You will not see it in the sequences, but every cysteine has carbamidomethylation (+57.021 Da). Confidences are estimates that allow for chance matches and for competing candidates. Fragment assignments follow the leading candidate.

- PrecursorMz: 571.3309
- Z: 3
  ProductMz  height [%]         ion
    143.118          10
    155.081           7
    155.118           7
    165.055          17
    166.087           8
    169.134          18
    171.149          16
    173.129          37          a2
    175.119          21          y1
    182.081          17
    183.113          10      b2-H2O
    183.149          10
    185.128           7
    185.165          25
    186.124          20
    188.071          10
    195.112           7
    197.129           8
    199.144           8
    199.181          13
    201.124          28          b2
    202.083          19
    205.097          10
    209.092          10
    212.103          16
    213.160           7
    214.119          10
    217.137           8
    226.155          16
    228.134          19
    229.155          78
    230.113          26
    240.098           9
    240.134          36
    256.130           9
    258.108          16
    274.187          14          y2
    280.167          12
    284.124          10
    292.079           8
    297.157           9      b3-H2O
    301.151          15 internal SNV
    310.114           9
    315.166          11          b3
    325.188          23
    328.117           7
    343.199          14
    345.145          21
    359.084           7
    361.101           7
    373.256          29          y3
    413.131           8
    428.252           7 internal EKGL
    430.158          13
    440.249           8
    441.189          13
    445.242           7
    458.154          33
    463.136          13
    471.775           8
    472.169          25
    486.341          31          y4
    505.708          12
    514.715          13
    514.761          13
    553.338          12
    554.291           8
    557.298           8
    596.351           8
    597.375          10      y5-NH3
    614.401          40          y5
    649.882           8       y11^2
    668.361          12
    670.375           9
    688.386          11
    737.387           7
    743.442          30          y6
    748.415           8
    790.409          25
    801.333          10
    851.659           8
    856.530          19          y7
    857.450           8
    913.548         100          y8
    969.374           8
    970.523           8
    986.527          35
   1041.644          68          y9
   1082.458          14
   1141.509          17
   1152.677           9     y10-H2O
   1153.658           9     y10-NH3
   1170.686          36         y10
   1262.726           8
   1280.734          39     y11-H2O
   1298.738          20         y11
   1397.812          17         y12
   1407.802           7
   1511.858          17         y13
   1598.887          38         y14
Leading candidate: LSNVQEKGLEQIVVR (very high)
Chemical formula: C74H130N22O24
Calculated mass: 1710.9628 Da
Error: +4.7 ppm
Bonds covered: 14 of 14
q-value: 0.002
Protein match: Vitellogenin-6 (vit-6, P18948)
Residues: 750-764
Precursor neutral mass: 1710.971 Da
Cleavage: one end was not made by the enzyme
Residues the ladder does not order: none

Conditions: Sample from Caenorhabditis elegans. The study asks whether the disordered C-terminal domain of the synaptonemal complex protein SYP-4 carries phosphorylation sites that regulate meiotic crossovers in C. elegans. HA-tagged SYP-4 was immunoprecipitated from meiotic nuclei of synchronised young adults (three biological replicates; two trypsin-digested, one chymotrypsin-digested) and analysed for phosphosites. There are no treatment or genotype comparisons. Experimental condition: strain: syp-4::ha(ie29); gfp::cosa-1(meIs8); genotype: HA-tagged SYP-4, GFP-tagged COSA-1; material: meiotic nuclei from germline; time: young adult (48 hours after L1); medium: peptone-enriched nematode growth medium with E. coli OP50; treatment: bait: anti-HA antibody (SYP-4::HA); extract: anti-HA immunoprecipitation, in-gel digestion. Digestion enzyme: chymotrypsin.